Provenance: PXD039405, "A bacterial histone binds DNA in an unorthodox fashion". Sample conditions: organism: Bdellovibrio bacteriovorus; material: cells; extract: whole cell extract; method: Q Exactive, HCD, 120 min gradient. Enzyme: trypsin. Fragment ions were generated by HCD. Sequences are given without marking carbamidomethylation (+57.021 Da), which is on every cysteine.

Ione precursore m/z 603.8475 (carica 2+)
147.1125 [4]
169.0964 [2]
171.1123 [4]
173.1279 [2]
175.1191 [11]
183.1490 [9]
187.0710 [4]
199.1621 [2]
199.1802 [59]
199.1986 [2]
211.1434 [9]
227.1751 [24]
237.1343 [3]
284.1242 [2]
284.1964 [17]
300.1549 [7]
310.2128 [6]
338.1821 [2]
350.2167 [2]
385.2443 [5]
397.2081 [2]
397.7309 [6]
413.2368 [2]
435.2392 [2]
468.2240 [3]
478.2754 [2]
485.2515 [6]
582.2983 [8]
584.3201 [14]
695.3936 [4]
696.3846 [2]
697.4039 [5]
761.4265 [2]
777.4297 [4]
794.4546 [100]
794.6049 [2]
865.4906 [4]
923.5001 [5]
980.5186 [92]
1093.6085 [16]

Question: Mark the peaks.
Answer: y1 175.12, y2 338.18, y3 485.25, y4 584.32, y5 697.40, y6 794.45, y6^2+ 397.73, y7 923.50, y8 980.52, y9 1093.61, b2 227.18, b3 284.20, b4 413.24, y3-NH3 468.22, y6-NH3 777.43, a2 199.18, a4 385.24, internal LG 171.11, internal PI-CO 183.15, internal GE 187.07, internal PI 211.14, internal GEP 284.12, internal LGE 300.15, internal PIV 310.21, internal LGEP 397.21

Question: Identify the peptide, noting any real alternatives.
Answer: ILGEPIVFYR, probability 99%

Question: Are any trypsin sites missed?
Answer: None were missed.

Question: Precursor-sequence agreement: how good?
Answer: The calculated m/z is 603.8477, so the error is -0.3 ppm.

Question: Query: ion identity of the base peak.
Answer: Identity of m/z 794.4546: y6 - the last 6 residues (PIVFYR), charge 1+.

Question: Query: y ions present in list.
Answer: y1, y2, y3, y4, y5, y6, y7, y8 and y9.